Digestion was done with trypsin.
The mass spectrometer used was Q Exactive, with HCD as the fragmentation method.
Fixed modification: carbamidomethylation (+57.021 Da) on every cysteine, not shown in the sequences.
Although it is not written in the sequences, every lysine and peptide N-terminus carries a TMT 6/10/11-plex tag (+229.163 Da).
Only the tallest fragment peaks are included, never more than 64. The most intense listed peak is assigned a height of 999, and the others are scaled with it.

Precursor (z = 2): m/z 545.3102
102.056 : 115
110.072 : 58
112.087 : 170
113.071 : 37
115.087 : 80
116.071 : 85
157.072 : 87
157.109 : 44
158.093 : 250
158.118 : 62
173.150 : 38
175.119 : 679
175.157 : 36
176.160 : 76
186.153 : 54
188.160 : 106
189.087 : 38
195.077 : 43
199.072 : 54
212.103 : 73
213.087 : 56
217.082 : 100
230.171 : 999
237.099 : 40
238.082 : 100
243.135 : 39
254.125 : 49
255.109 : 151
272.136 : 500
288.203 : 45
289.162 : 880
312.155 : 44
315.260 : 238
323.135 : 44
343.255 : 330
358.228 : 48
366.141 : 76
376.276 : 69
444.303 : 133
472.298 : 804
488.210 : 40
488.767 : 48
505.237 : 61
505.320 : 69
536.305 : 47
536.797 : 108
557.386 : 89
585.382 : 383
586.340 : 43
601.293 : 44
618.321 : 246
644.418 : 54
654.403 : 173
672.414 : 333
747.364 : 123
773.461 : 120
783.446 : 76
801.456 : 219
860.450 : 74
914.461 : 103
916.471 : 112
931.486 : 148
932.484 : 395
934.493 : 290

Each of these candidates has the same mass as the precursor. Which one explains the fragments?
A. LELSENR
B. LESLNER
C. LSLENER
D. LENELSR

Chosen: A (LELSENR). b and y ions with a match: 10 for A, 6 for B, 4 for C and 6 for D.

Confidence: 99%
Annotated peaks:
| m/z | ion |
|---|---|
| 102.06 | immonium E |
| 112.09 | immonium R-NH3 |
| 157.11 | y1-H2O |
| 158.09 | y1-NH3 |
| 175.12 | y1 |
| 189.09 | internal SE-CO |
| 199.07 | internal SE-H2O |
| 217.08 | internal SE |
| 230.17 | cleaved tag |
| 243.14 | internal EL |
| 272.14 | y2-NH3 |
| 289.16 | y2 |
| 315.26 | a1 |
| 343.26 | b1 |
| 444.30 | a2 |
| 472.30 | b2 |
| 488.21 | y4-NH3 |
| 505.24 | y4 |
| 536.31 | parent-H2O^2 |
| 536.80 | parent-NH3^2 |
| 557.39 | a3 |
| 585.38 | b3 |
| 601.29 | y5-NH3 |
| 618.32 | y5 |
| 644.42 | a4 |
| 654.40 | b4-H2O |
| 672.41 | b4 |
| 747.36 | y6 |
| 773.46 | a5 |
| 783.45 | b5-H2O |
| 801.46 | b5 |